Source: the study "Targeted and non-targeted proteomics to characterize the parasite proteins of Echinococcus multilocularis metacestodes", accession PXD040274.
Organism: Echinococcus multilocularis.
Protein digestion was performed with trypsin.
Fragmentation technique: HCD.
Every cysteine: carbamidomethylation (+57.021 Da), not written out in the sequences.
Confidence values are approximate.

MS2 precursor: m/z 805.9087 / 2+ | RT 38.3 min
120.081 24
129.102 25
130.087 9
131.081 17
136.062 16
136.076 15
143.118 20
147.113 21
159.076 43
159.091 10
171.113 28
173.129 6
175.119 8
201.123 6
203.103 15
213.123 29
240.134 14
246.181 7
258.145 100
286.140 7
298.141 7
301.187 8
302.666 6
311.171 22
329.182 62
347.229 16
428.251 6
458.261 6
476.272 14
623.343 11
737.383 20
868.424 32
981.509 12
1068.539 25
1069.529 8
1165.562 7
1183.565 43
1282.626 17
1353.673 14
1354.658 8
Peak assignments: y1 +K = 147.113; y2 +V = 246.181; y3 +T = 347.229; y4 +E = 476.272; y5 +F = 623.343; y6 +N = 737.383; y7 +M = 868.424; y8 +L = 981.509; y9 +S = 1068.539; y10 +D = 1183.565; y11 +V = 1282.626; y12 +A = 1353.673; b2 +SA = 159.076; b3 +V = 258.145; b4 +A = 329.182; b5 +V = 428.251; y1-H2O = 129.102; y1-NH3 = 130.087; y4-H2O = 458.261; y10-H2O = 1165.562; b3-H2O = 240.134; b4-H2O = 311.171; a2 = 131.081; a4 = 301.187; int(AV-CO) = 143.118; int(AV) = 171.113; int(SL-CO) = 173.129; int(SL) = 201.123; int(AVD) = 286.140; F immonium = 120.081
Sequence: SAVAVDSLMNFETVK
ID confidence: 0.99
Modified residues: none
Calculated monoisotopic mass: 1609.8022 Da
Precursor error: +0.4 ppm
Matched intensity: 84%
Source protein: ATP binding cassette sub family B (A0A0S4MMS1)
Organism: Echinococcus multilocularis
Order taken from the database: S1-A2